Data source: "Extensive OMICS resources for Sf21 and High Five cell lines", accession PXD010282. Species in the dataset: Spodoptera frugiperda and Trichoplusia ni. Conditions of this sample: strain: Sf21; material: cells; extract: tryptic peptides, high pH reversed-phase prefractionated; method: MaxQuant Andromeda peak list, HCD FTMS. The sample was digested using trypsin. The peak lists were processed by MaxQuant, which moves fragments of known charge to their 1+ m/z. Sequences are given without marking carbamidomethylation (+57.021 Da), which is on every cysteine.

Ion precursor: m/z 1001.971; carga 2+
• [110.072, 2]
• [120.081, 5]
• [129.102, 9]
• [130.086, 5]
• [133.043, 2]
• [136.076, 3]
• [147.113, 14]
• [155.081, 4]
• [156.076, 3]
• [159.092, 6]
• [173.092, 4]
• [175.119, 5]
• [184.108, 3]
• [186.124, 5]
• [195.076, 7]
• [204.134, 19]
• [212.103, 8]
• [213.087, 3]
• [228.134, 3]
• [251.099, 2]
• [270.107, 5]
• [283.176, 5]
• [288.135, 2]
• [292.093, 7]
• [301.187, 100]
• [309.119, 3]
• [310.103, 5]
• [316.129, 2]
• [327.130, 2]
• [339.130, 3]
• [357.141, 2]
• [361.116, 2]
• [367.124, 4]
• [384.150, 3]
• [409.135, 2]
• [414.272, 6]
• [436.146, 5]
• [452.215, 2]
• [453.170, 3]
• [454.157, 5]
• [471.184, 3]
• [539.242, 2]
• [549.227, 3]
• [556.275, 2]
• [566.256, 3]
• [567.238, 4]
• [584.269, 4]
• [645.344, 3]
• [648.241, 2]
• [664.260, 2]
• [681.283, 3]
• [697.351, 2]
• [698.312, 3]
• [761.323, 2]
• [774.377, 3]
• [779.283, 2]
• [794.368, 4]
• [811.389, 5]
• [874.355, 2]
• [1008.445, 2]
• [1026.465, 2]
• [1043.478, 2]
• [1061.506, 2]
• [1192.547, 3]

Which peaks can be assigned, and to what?
y3 at 301.187, y2 at 204.134, y1 at 147.113, y1-H2O at 129.102, b2 at 212.103, b2-NH3 at 195.076, imm(W) at 159.092, y4 at 414.272, b3-NH3 at 310.103, y3-H2O at 283.176, PDG internal at 270.107, b5-NH3 at 454.157, y1-NH3 at 130.086, b8 at 811.389, y2-H2O at 186.124, b4-NH3 at 367.124, b8-NH3 at 794.368, b6 at 584.269, b6-NH3 at 567.238, PG internal at 155.081, b4 at 384.150, a2 at 184.108, b5 at 471.184, b7-NH3 at 681.283, y10 at 1192.547, b7 at 698.312, y6 at 645.344, b3-H2O at 309.119, b5-H2O at 453.170, LN internal at 228.134, PD internal at 213.087, b6-H2O at 566.256, y7 at 774.377, WE internal at 316.129, b3 at 327.130, PDGS internal at 357.141, ECA internal at 361.116, b10-NH3 at 1026.465, TW internal at 288.135, a6 at 556.275, imm(C(cam)) at 133.043, y9 at 1061.506, b10 at 1043.478

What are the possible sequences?
NPDGSLNLMTWECAIPGK - confident, 99%

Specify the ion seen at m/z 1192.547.
m/z 1192.547 represents y10, namely the last 10 residues (MTWECAIPGK), charge 1+.